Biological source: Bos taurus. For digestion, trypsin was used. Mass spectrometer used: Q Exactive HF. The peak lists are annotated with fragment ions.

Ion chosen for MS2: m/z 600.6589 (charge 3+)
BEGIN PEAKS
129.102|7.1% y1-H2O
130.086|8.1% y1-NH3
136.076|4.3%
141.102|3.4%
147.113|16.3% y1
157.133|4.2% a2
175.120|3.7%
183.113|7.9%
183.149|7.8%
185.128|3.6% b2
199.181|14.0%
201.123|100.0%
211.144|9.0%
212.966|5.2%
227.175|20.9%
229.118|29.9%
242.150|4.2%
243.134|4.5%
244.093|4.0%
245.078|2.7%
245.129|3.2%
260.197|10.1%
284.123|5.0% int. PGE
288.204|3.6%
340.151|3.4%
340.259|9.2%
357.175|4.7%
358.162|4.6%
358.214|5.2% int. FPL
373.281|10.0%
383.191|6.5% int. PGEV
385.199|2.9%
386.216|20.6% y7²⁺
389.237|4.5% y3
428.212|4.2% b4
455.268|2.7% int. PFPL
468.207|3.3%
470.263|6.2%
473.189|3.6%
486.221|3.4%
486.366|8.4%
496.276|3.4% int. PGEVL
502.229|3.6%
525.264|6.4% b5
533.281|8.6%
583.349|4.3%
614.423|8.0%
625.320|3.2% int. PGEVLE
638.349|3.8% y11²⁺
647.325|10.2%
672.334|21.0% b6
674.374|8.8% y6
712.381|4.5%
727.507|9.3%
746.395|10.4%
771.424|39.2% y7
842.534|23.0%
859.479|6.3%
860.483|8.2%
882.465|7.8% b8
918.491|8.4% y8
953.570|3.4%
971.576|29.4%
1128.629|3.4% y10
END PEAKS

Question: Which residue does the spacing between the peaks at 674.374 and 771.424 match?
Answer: The gap equals 97.050 and corresponds to proline (P), which has a residue mass of 97.053.

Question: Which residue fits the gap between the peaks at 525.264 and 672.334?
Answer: Spacing 147.070 -> phenylalanine (F), residue mass 147.068.

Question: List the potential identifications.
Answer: LAQDPFPLFPGEVLEK [0.98]
Another precursor seems to contribute: DLEDLQILIK (2+, m/z 600.35): 229.118 (b2) | 260.197 (y2) | 358.162 (b3) | 373.281 (y3) | 473.189 (b4) | 486.366 (y4) | 614.423 (y5) | 727.507 (y6) | 842.534 (y7) | 971.576 (y8)